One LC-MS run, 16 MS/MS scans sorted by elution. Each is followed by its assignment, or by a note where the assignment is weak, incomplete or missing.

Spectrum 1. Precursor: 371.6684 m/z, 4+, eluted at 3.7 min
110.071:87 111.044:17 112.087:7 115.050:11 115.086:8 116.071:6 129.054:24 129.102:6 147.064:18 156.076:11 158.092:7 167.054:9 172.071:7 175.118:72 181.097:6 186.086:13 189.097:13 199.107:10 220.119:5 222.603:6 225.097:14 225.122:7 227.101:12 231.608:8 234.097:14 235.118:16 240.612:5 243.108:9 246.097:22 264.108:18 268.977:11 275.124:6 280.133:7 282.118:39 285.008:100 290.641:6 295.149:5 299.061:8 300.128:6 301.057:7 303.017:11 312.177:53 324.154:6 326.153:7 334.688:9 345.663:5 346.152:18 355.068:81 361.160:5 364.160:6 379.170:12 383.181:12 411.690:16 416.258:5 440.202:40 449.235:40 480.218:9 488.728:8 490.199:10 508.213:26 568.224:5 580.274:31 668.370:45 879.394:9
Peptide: GSHPEPGGGQMHHR
Match confidence: very strong, 99%
PTMs: none | Bonds covered: 10 of 13 | Observed mass: 1482.644 Da
Explained peaks: 110.07 [Imm-H], 112.09 [Imm-R-NH3], 115.05 [int. GG], 158.09 [y1-NH3], 172.07 [int. GGG], 175.12 [y1], 186.09 [int. GQ], 199.11 [int. PE-CO], 225.10 [int. SH], 225.12 [y3(2+)], 227.10 [int. PE], 235.12 [int. HP], 243.11 [int. GGQ], 264.11 [b3-H2O], 275.12 [int. HH], 282.12 [b3], 290.64 [y4(2+)], 295.15 [y2-NH3], 300.13 [int. GGGQ], 312.18 [y2], 324.15 [int. PEP], 326.15 [y9(3+)], 346.15 [int. HPE-H2O], 361.16 [b4-H2O], 364.16 [int. HPE], 379.17 [b4], 383.18 [y6(2+)], 411.69 [y7(2+)], 440.20 [y8(2+)], 449.24 [y3], 480.22 [y9-NH3(2+)], 488.73 [y9(2+)], 490.20 [b5-H2O], 508.21 [b5], 580.27 [y4], 879.39 [y8]

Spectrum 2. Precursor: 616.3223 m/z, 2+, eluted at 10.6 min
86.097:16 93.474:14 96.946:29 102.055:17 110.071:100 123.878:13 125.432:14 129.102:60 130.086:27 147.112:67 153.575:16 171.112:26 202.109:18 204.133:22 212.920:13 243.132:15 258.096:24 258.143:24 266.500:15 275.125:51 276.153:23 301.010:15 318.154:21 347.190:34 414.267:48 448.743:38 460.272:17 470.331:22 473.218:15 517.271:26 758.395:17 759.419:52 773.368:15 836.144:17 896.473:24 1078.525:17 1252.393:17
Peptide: TPHHAVELAEK
Match confidence: very strong, 99%
PTMs: none | Bonds covered: 7 of 10 | Observed mass: 1230.630 Da
Explained peaks: 86.10 [Imm-L/I], 102.06 [Imm-E], 110.07 [Imm-H], 129.10 [y1-H2O], 130.09 [y1-NH3], 147.11 [y1], 171.11 [a2], 243.13 [int. EL], 258.14 [y2-H2O], 275.13 [int. HH], 276.15 [y2], 318.15 [b3-H2O], 347.19 [y3], 448.74 [y8(2+)], 460.27 [y4], 473.22 [b4], 517.27 [y9(2+)], 759.42 [y7], 896.47 [y8]

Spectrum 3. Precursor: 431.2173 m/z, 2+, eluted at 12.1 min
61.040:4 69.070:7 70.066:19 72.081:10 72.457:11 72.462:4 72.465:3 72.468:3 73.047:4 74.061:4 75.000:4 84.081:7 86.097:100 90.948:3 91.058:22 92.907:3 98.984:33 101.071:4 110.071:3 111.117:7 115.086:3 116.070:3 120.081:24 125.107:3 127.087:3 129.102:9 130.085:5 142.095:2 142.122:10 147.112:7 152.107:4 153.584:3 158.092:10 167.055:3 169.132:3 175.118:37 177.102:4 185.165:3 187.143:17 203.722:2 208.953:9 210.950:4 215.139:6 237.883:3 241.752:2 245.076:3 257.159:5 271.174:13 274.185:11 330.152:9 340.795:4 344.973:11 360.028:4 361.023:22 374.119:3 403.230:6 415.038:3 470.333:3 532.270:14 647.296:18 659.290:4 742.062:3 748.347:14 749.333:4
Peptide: LTDEEVR
Match confidence: very strong, 99%
PTMs: none | Bonds covered: 6 of 6 | Observed mass: 860.420 Da
Explained peaks: 72.08 [Imm-V], 74.06 [Imm-T], 86.10 [Imm-L/I], 158.09 [y1-NH3], 175.12 [y1], 187.14 [a2], 215.14 [b2], 245.08 [int. DE], 257.16 [y2-NH3], 274.19 [y2], 374.12 [int. DEE], 403.23 [y3], 532.27 [y4], 647.30 [y5], 748.35 [y6]

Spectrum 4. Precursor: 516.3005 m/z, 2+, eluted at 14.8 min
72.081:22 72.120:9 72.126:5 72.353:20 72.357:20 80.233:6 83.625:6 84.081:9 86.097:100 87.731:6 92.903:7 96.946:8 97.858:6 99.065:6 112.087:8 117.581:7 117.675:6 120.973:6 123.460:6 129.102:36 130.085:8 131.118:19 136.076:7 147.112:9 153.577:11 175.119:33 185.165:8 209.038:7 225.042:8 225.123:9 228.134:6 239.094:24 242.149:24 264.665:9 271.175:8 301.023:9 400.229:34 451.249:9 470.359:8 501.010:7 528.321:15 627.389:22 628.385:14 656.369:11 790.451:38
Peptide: IQYVKPAGR
Match confidence: very strong, 99%
PTMs: none | Bonds covered: 5 of 8 | Observed mass: 1030.586 Da
Explained peaks: 72.08 [Imm-V], 84.08 [Imm-K-NH3], 86.10 [Imm-L/I], 112.09 [Imm-R-NH3], 136.08 [Imm-Y], 175.12 [y1], 225.12 [b2-NH3], 242.15 [b2], 264.67 [y5(2+)], 400.23 [y4], 451.25 [y8-NH3(2+)], 528.32 [y5], 627.39 [y6], 790.45 [y7]

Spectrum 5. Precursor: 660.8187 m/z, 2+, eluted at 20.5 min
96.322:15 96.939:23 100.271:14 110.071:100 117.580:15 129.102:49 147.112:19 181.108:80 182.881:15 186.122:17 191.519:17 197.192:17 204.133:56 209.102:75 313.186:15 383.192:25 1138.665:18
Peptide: HAYTQAC[Carbamidomethyl]ATLGK
Match confidence: strong, 90%
PTMs: carbamidomethylation on C7 | Bonds covered: 3 of 11 | Observed mass: 1319.623 Da
Explained peaks: 110.07 [Imm-H], 129.10 [y1-H2O], 147.11 [y1], 181.11 [a2], 186.12 [y2-H2O], 204.13 [y2], 209.10 [b2]

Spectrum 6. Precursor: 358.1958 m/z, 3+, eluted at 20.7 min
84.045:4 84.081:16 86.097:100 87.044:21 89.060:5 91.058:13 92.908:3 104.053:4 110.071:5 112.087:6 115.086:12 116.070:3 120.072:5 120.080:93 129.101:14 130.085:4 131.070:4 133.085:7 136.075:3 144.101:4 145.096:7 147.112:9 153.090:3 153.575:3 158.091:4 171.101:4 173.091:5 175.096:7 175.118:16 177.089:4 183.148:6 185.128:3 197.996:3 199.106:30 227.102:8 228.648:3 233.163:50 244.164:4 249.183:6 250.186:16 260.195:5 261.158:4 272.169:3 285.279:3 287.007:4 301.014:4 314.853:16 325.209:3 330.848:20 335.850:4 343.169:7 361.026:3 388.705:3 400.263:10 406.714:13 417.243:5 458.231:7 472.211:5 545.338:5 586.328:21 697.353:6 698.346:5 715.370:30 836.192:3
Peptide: FIPEADRPK
Match confidence: very strong, 99%
PTMs: none | Bonds covered: 6 of 8 | Observed mass: 1071.566 Da
Explained peaks: 84.05 [Imm-E-H2O], 84.08 [Imm-K-NH3], 86.10 [Imm-L/I], 112.09 [Imm-R-NH3], 120.08 [Imm-F], 129.10 [y1-H2O], 130.09 [y1-NH3], 147.11 [y1], 199.11 [int. PE-CO], 227.10 [int. PE], 233.16 [a2], 244.16 [y2], 261.16 [b2], 343.17 [int. ADR], 400.26 [y3], 406.71 [y7(2+)], 472.21 [int. EADR], 586.33 [y5], 697.35 [y6-H2O], 698.35 [y6-NH3], 715.37 [y6]

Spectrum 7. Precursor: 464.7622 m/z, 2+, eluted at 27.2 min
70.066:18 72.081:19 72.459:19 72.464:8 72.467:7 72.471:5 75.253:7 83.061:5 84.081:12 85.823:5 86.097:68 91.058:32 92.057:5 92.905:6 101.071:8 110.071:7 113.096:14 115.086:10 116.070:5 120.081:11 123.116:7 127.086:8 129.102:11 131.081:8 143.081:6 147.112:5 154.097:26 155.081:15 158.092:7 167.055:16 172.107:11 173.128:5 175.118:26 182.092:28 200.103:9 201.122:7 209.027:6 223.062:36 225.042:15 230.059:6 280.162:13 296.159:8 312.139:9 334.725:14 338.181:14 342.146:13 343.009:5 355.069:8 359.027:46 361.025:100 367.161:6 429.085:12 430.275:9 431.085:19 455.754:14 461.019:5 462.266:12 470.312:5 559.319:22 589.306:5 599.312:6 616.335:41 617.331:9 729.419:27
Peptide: QALGPSSLR
Match confidence: very strong, 99%
PTMs: none | Bonds covered: 5 of 8 | Observed mass: 927.510 Da
Explained peaks: 70.07 [Imm-P], 86.10 [Imm-L/I], 101.07 [a1], 158.09 [y1-NH3], 172.11 [a2], 175.12 [y1], 182.09 [b2-H2O], 200.10 [b2], 280.16 [y5(2+)], 296.16 [b3-NH3], 455.75 [precursor-H2O(2+)], 462.27 [y4], 559.32 [y5], 599.31 [y6-NH3], 616.34 [y6], 729.42 [y7]

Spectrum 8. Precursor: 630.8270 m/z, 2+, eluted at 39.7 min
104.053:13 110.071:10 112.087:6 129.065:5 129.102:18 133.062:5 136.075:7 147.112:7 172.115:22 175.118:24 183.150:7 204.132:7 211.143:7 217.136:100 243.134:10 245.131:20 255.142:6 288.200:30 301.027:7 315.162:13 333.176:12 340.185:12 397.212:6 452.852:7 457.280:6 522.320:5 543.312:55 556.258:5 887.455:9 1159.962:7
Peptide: MIESTGVPIEGK
Match confidence: strong, 90%
PTMs: none | Bonds covered: 5 of 11 | Observed mass: 1259.639 Da
Explained peaks: 104.05 [Imm-M], 129.10 [y1-H2O], 147.11 [y1], 183.15 [int. PI-CO], 204.13 [y2], 211.14 [int. PI], 217.14 [a2], 243.13 [int. IE], 245.13 [b2], 315.16 [y3-H2O], 333.18 [y3], 340.19 [int. PIE], 543.31 [y5]

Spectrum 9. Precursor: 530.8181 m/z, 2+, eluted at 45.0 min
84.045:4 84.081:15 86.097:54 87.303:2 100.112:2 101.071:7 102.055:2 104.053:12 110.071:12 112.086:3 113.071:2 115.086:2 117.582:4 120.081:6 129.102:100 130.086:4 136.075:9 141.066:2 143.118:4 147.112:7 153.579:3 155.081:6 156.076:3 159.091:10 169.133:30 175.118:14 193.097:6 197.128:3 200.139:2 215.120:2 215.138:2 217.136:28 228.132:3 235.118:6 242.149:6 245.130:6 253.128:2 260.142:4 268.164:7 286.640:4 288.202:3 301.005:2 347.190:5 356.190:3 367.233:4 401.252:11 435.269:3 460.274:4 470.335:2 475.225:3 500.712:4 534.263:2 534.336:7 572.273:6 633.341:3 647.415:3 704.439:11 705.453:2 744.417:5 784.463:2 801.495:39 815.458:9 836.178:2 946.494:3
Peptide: MKPGIVFLR
Match confidence: very strong, 99%
PTMs: none | Bonds covered: 7 of 8 | Observed mass: 1059.622 Da
Explained peaks: 84.08 [Imm-K-NH3], 86.10 [Imm-L/I], 104.05 [Imm-M], 112.09 [Imm-R-NH3], 120.08 [Imm-F], 175.12 [y1], 260.14 [b2], 268.16 [int. PGI], 288.20 [y2], 367.23 [int. PGIV], 401.25 [y7(2+)], 435.27 [y3], 534.34 [y4], 647.42 [y5], 704.44 [y6], 784.46 [y7-NH3], 801.50 [y7]

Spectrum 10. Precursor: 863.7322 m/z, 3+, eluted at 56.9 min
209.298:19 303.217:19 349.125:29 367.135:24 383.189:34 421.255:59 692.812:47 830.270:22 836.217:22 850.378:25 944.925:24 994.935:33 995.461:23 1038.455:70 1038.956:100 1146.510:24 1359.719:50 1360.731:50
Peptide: AVETISTSTLSDSDSSDSRNDFVR
Match confidence: weak, 60%
Other possibilities: other [weak, 40%]
Observed mass: 2588.175 Da
Explained peaks: 383.19 [b4-H2O], 421.26 [y3], 692.81 [y12(2+)], 850.38 [y15(2+)], 994.94 [y18(2+)], 1038.46 [y19(2+)], 1038.96 [y19(2+) 13C]

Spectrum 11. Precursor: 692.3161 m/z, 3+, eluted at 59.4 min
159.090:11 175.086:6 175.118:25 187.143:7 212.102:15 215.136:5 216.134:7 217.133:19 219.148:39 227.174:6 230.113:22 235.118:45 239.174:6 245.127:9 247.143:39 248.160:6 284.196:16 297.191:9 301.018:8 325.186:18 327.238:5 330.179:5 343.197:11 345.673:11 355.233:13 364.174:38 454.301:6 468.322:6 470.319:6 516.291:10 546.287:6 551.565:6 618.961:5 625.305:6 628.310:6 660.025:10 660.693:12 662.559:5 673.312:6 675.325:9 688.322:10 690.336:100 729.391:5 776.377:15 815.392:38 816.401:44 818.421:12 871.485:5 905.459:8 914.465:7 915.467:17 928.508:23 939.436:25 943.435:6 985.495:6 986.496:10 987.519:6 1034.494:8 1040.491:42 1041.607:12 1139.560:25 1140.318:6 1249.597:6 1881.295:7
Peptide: HPFWEETNESKPMWTR
Match confidence: strong, 90%
PTMs: none | Bonds covered: 7 of 15 | Observed mass: 2073.926 Da
Explained peaks: 159.09 [Imm-W], 175.12 [y1], 235.12 [b2], 345.67 [y5(2+)], 364.17 [b3-H2O], 625.31 [y10(2+)], 673.31 [y5-NH3], 690.34 [y5], 818.42 [y6], 905.46 [y7], 1034.49 [y8], 1249.60 [y10]

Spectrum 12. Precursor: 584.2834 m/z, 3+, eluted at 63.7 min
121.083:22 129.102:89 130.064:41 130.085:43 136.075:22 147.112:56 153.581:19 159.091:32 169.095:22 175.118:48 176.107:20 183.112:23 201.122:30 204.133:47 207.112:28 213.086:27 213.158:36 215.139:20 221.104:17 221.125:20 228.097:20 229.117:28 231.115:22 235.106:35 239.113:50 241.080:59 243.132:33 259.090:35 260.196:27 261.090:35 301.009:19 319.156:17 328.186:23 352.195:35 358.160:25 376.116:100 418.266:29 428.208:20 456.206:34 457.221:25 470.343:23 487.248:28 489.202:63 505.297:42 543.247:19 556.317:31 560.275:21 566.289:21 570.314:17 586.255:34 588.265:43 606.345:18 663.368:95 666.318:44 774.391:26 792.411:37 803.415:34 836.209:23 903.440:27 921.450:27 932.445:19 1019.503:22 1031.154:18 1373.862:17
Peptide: MEDLVIEEEGTSSALK
Match confidence: very strong, 99%
PTMs: none | Bonds covered: 12 of 15 | Observed mass: 1749.828 Da
Explained peaks: 129.10 [y1-H2O], 130.09 [y1-NH3], 147.11 [y1], 201.12 [y4-NH3(2+)], 260.20 [y2], 261.09 [b2], 328.19 [int. DLV], 358.16 [int. EDL], 376.12 [b3], 418.27 [y4], 489.20 [b4], 505.30 [y5], 560.28 [a5], 588.27 [b5], 606.35 [y6], 663.37 [y7], 774.39 [y8-H2O], 792.41 [y8], 903.44 [y9-H2O], 921.45 [y9]

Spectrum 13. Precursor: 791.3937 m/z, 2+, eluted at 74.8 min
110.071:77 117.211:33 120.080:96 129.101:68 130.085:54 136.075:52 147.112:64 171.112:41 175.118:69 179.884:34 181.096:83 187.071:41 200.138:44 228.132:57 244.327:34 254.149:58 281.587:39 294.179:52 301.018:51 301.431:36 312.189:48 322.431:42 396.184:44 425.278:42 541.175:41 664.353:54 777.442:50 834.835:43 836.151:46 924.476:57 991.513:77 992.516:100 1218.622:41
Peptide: EGINIMM[Oxidation]ISTSEIK
Match confidence: moderate, 80%
Other possibilities: EGINIM[Oxidation]MISTSEIK [very weak, 5%]
Same sequence; the site is what is uncertain.
Observed mass: 1580.773 Da
Explained peaks (top candidate): 129.10 [y1-H2O], 130.09 [y1-NH3], 147.11 [y1], 187.07 [b2], 396.18 [b4-H2O], 664.35 [y6], 777.44 [y7], 924.48 [y8], 991.51 [y9-CH4SO]

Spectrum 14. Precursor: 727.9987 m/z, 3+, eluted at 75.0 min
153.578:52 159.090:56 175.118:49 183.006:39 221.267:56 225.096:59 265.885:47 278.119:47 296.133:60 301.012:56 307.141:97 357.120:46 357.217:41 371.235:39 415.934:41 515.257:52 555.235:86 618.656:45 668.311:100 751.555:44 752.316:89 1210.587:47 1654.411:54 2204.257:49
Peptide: SHAMQLLETGQAYWC[Carbamidomethyl]VC[Carbamidomethyl]K
Match confidence: strong, 90%
PTMs: carbamidomethylation on C15 and carbamidomethylation on C17 | Bonds covered: 6 of 17 | Observed mass: 2180.974 Da
Explained peaks: 159.09 [Imm-W], 225.10 [b2], 278.12 [b5(2+)], 296.13 [b3], 307.14 [y2], 555.24 [b5], 668.31 [b6], 752.32 [y5]

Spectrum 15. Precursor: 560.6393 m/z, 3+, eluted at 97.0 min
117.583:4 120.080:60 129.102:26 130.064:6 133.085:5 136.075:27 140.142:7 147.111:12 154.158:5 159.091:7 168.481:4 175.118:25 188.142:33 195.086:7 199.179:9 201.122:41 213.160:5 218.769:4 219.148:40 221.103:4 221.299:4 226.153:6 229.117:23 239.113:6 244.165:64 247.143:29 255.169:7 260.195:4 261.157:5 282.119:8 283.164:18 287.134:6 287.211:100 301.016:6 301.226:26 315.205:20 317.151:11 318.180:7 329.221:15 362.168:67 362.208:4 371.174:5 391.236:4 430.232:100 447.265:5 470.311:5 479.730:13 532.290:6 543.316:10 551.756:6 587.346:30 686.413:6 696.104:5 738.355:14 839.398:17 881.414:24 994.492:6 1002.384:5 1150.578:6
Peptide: ERVFFSDLVGILER
Match confidence: strong, 90%
PTMs: none | Bonds covered: 6 of 13 | Observed mass: 1678.896 Da
Explained peaks: 120.08 [Imm-F], 175.12 [y1], 287.13 [y2-NH3], 532.29 [b4], 587.35 [y5], 686.41 [y6], 881.41 [b7], 994.49 [b8], 1150.58 [b10]

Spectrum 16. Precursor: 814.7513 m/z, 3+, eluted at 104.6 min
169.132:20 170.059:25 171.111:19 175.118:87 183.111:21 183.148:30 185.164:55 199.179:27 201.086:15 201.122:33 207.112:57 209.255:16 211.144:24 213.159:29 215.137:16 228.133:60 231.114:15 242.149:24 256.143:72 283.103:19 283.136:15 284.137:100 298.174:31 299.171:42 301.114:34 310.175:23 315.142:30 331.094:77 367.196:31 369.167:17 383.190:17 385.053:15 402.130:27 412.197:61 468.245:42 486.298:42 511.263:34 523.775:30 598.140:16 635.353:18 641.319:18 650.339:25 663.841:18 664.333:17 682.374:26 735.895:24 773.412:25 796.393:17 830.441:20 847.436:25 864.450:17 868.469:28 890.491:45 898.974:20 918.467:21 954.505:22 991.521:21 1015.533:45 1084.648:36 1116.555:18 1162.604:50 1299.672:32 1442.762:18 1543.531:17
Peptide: FSPWQVIDGIHFFSVTLTGYK
Match confidence: strong, 90%
PTMs: none | Bonds covered: 9 of 20 | Observed mass: 2441.232 Da
Explained peaks: 207.11 [a2], 310.18 [y2], 367.20 [y3], 412.20 [int. PWQ], 468.25 [y4], 511.26 [int. PWQV], 650.34 [y11(2+)], 682.37 [y6], 868.47 [y8], 898.97 [y16(2+)], 954.51 [y17-NH3(2+)], 1015.53 [y9], 1162.60 [y10], 1299.67 [y11]

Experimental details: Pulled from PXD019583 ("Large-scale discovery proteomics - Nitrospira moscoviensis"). Sample organism: Nitrospira moscoviensis. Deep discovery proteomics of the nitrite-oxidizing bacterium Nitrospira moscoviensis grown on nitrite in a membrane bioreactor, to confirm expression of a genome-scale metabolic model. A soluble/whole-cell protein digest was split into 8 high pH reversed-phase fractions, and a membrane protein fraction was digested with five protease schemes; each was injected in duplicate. Experimental condition: run type: fraction series; strain: M-1; genome: NZ_CP011801.1; material: cells; medium: NOB mineral salts medium with nitrite; setting: membrane bioreactor, steady state; extract: soluble protein fraction, high pH reversed-phase fractionated; fraction: high pH fraction 8. Digestion was done with trypsin. The instrument was Q Exactive.